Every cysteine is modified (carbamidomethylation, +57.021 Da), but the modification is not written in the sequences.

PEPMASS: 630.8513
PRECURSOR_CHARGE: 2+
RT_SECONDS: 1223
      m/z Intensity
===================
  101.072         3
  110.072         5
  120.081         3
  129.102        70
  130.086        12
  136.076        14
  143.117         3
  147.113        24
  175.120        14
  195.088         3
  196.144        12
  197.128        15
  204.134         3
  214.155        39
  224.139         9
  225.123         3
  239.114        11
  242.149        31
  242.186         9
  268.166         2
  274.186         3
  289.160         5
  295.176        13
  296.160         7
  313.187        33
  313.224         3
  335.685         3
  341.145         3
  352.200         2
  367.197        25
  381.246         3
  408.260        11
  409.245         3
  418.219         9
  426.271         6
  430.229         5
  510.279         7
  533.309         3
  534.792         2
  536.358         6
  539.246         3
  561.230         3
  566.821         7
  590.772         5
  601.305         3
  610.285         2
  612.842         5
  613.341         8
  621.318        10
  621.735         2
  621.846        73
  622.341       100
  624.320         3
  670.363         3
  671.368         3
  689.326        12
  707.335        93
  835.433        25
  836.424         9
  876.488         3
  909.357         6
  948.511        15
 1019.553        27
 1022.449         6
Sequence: QLALKPAGDGYK 0.99
Modifications: none | Theoretical neutral mass: 1259.6874 Da | Error: +0.5 ppm | Bond coverage: 9 of 11 | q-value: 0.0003 | From protein: Peptidyl-prolyl cis-trans isomerase (PSYICH_LOCUS11068, A0A9P0D631) | Protein positions: 82-93 | Organism: Psylliodes chrysocephalus | Measured neutral mass: 1259.688 Da
Peak labels:
101.072	a1
129.102	y1-H2O
130.086	y1-NH3
136.076	imm. Y
147.113	y1
214.155	a2
224.139	b2-H2O
225.123	b2-NH3
242.149	b2
242.186	internal LK
295.176	b3-H2O
296.160	b3-NH3
313.187	b3
313.224	internal ALK
341.145	internal PAGD
367.197	y3
408.260	b4-H2O
409.245	b4-NH3
418.219	y8²⁺
426.271	b4
510.279	y10²⁺
536.358	b5-H2O
539.246	y5
561.230	internal PAGDGY
566.821	y11²⁺
610.285	y6
621.846	p-H2O²⁺
622.341	p-NH3²⁺
689.326	y7-H2O
707.335	y7
835.433	y8
876.488	b9-H2O
948.511	y9
1019.553	y10

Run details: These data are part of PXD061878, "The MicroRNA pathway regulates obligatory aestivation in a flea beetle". Sample source (organism): Psylliodes chrysocephalus. Protease: trypsin. MS2 spectra: HCD, acquired on Q Exactive.